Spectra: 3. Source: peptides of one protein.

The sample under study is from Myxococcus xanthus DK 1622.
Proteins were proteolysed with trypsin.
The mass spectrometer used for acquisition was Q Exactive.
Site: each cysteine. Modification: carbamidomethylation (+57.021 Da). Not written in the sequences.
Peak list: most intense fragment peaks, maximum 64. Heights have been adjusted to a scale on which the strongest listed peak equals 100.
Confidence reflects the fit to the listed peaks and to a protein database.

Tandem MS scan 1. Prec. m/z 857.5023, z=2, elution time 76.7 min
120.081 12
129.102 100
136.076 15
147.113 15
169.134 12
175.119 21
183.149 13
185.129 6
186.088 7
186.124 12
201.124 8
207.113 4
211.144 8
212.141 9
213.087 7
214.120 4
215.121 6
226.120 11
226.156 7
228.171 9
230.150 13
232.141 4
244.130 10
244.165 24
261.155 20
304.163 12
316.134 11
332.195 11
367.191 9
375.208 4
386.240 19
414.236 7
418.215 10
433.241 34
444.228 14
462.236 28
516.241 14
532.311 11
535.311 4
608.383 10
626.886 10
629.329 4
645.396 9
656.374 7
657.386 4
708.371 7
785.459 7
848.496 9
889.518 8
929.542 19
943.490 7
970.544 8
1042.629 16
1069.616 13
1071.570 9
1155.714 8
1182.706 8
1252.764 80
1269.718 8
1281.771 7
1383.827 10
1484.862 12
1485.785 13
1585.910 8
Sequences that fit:
1. KTTMPILANVLVTANK [99%]
Identified fragments:
120.081 12 ?
129.102 100 y(1)-H2O
136.076 15 ?
147.113 15 y(1)
169.134 12 ?
175.119 21 ?
183.149 13 internal PI-CO
185.129 6 internal LA
186.088 7 internal AN
186.124 12 internal NV-CO
201.124 8 internal VT
207.113 4 ?
211.144 8 internal PI
212.141 9 b(2)-H2O
213.087 7 ?
214.120 4 internal NV
215.121 6 ?
226.120 11 ?
226.156 7 ?
228.171 9 ?
230.150 13 b(2)
232.141 4 ?
244.130 10 y(2)-NH3
244.165 24 ?
261.155 20 y(2)
304.163 12 ?
316.134 11 ?
332.195 11 y(3)
367.191 9 ?
375.208 4 ?
386.240 19 ?
414.236 7 ?
418.215 10 ?
433.241 34 y(4)
444.228 14 b(4)-H2O
462.236 28 b(4)
516.241 14 ?
532.311 11 y(5)
535.311 4 b(10)++
608.383 10 internal PILANV
626.886 10 y(12)++
629.329 4 ?
645.396 9 y(6)
656.374 7 ?
657.386 4 ?
708.371 7 ?
785.459 7 b(7)
848.496 9 p-H2O++
889.518 8 ?
929.542 19 y(9)
943.490 7 ?
970.544 8 b(9)
1042.629 16 y(10)
1069.616 13 b(10)
1071.570 9 ?
1155.714 8 y(11)
1182.706 8 b(11)
1252.764 80 y(12)
1269.718 8 ?
1281.771 7 b(12)
1383.827 10 y(13)
1484.862 12 y(14)
1485.785 13 ?
1585.910 8 y(15)

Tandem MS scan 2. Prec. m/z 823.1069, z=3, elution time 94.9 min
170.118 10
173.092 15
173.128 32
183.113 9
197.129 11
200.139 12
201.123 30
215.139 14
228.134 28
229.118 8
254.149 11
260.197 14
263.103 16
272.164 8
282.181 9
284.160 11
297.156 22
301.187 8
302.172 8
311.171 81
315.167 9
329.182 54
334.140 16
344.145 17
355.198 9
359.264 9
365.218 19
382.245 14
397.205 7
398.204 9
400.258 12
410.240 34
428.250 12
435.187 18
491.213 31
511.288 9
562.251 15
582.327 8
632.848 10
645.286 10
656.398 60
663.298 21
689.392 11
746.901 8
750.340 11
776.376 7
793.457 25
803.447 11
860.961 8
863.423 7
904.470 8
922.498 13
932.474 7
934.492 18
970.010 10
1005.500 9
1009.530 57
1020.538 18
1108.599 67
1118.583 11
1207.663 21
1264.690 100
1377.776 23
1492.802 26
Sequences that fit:
1. GGITVTAFDLDIGVVSEHPAEVIK [99%]
Identified fragments:
170.118 10 ?
173.092 15 internal TA
173.128 32 internal TV-CO
183.113 9 internal TV-H2O
197.129 11 internal IT-H2O
200.139 12 a(3)
201.123 30 internal TV
215.139 14 internal IT
228.134 28 b(3)
229.118 8 internal DL
254.149 11 ?
260.197 14 y(2)
263.103 16 internal FD
272.164 8 ?
282.181 9 ?
284.160 11 internal TVT-H2O
297.156 22 ?
301.187 8 a(4)
302.172 8 internal TVT
311.171 81 b(4)-H2O
315.167 9 ?
329.182 54 b(4)
334.140 16 internal AFD
344.145 17 internal DLD
355.198 9 ?
359.264 9 y(3)
365.218 19 ?
382.245 14 ?
397.205 7 internal PAEV
398.204 9 ?
400.258 12 a(5)
410.240 34 b(5)-H2O
428.250 12 b(5)
435.187 18 internal TAFD
491.213 31 internal FDLD
511.288 9 b(6)-H2O
562.251 15 ?
582.327 8 b(7)-H2O
632.848 10 y(12)++
645.286 10 ?
656.398 60 y(6)
663.298 21 ?
689.392 11 y(13)++
746.901 8 y(14)++
750.340 11 ?
776.376 7 ?
793.457 25 y(7)
803.447 11 y(15)++
860.961 8 y(16)++
863.423 7 ?
904.470 8 ?
922.498 13 y(8)
932.474 7 ?
934.492 18 y(17)++
970.010 10 y(18)++
1005.500 9 ?
1009.530 57 y(9)
1020.538 18 y(19)++
1108.599 67 y(10)
1118.583 11 ?
1207.663 21 y(11)
1264.690 100 y(12)
1377.776 23 y(13)
1492.802 26 y(14)

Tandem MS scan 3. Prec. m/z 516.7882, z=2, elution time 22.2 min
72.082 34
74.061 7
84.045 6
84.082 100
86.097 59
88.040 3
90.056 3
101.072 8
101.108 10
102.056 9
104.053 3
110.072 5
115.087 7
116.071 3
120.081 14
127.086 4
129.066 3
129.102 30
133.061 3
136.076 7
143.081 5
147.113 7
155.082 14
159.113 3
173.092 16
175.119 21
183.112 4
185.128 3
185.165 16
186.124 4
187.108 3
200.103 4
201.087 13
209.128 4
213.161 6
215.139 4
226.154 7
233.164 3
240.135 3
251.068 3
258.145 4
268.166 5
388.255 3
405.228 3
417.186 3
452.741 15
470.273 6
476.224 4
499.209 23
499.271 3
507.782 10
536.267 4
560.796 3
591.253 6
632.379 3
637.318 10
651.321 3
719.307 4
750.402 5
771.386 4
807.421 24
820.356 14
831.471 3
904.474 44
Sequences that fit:
1. KPGLTMVMR [99%]
Identified fragments:
72.082 34 immonium V
74.061 7 immonium T
84.045 6 ?
84.082 100 immonium K-NH3
86.097 59 immonium L/I
88.040 3 ?
90.056 3 ?
101.072 8 ?
101.108 10 a(1)
102.056 9 ?
104.053 3 immonium M
110.072 5 ?
115.087 7 ?
116.071 3 ?
120.081 14 ?
127.086 4 ?
129.066 3 ?
129.102 30 ?
133.061 3 ?
136.076 7 ?
143.081 5 ?
147.113 7 ?
155.082 14 ?
159.113 3 ?
173.092 16 ?
175.119 21 y(1)
183.112 4 ?
185.128 3 ?
185.165 16 ?
186.124 4 ?
187.108 3 ?
200.103 4 ?
201.087 13 ?
209.128 4 b(2)-NH3
213.161 6 ?
215.139 4 ?
226.154 7 b(2)
233.164 3 ?
240.135 3 ?
251.068 3 ?
258.145 4 ?
268.166 5 internal PGL
388.255 3 ?
405.228 3 y(3)
417.186 3 ?
452.741 15 y(8)++
470.273 6 ?
476.224 4 ?
499.209 23 ?
499.271 3 ?
507.782 10 p-H2O++
536.267 4 y(4)
560.796 3 ?
591.253 6 ?
632.379 3 ?
637.318 10 y(5)
651.321 3 ?
719.307 4 ?
750.402 5 y(6)
771.386 4 ?
807.421 24 y(7)
820.356 14 ?
831.471 3 ?
904.474 44 y(8)

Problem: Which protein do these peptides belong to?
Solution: Beta sliding clamp (dnaN, Q1DFQ6).

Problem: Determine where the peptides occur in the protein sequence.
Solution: KTTMPILANVLVTANK (24-39), GGITVTAFDLDIGVVSEHPAEVIK (40-63), KPGLTMVMR (229-237).

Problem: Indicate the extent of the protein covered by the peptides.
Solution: Coverage by residue: 49 of 368 (13%).